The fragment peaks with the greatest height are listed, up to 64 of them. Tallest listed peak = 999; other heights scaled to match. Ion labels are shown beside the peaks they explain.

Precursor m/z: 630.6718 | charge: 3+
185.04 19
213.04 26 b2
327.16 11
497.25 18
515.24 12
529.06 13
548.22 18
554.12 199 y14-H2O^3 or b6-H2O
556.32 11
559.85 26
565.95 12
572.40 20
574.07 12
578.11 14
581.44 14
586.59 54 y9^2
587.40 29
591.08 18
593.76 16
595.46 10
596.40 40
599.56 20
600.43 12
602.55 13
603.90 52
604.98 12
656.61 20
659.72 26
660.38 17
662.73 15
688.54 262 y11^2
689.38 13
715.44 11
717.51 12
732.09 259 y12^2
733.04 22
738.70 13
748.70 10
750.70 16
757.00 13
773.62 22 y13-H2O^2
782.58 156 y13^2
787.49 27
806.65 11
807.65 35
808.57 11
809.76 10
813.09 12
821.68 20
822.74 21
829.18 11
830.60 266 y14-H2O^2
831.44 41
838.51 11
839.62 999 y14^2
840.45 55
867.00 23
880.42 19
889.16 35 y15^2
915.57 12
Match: LVNTSGFNM[+15.9949]SFLKLFR
Posterior probability: 99%
Formula: C87H136N22O23S; Bonds covered: 6 of 15; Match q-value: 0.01; Precursor neutral mass: 1888.994 Da

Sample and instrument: Species in the dataset: Mus musculus and Rattus norvegicus. Sample conditions: material: brain membrane fraction; treatment: affinity purification with anti-CAC1E; method: Orbitrap Elite, CID top10. Protease used: trypsin. The fragmentation method was CID. Fragments were measured at unit resolution, so match them within 0.5 m/z.